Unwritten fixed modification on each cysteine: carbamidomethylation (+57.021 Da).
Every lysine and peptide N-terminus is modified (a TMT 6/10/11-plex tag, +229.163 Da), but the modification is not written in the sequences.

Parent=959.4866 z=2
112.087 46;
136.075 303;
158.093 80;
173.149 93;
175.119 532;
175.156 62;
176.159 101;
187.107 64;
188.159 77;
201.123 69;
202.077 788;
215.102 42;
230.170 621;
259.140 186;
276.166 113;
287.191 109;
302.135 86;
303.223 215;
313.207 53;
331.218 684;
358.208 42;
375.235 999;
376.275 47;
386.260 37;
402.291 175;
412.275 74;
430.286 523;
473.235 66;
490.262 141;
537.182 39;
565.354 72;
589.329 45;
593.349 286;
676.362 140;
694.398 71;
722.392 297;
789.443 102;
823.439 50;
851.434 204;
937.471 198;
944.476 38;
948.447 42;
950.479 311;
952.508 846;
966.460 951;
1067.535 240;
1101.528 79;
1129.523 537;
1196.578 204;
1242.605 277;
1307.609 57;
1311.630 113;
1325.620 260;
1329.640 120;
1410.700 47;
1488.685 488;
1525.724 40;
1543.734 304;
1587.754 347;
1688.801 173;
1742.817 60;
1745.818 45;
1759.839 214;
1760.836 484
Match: TVYEEDYISVDVTR
Probability: 0.99
Modifications: only the fixed ones
Chemical formula: C82[13C]4H133N18[15N]O30
Intensity explained: 82%
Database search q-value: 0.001
Measured neutral mass: 1916.959 Da
Order taken from the database: none
Labelled peaks:
375.235  y3+
966.460  b6+
952.508  y8+
331.218  b1+
230.170  tag ion
1129.523  b7+
175.119  y1+
430.286  b2+
1488.685  y12+
1587.754  y13+
950.479  prec-H2O++
1543.734  b11+
136.075  Y immonium
722.392  b4+
593.349  b3+
1242.605  b8+
1325.620  y11+
1067.535  y9+
303.223  a1+
1196.578  y10+
851.434  b5+
259.140  y2-NH3+
402.291  a2+
490.262  y4+
676.362  y6+
1329.640  b9+
276.166  y2+
1311.630  b9-H2O+
789.443  y7+
302.135  internal-SVD
158.093  y1-NH3+
1101.528  a7+
412.275  b2-H2O+
565.354  a3+
694.398  a4+
201.123  internal-IS
473.235  y4-NH3+
187.107  internal-SV
1307.609  y11-H2O+
823.439  a5+
1410.700  b10-H2O+
112.087  R-NH3 immonium
589.329  y5+
215.102  internal-VD
948.447  b6-H2O+
358.208  y3-NH3+
1525.724  b11-H2O+
537.182  internal-YEED

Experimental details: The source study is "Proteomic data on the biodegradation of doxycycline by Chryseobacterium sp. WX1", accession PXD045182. The sample was prepared from Chryseobacterium sp. P567. Proteolysis was carried out with trypsin. MS instrument: Orbitrap Exploris 480 | fragmentation: HCD.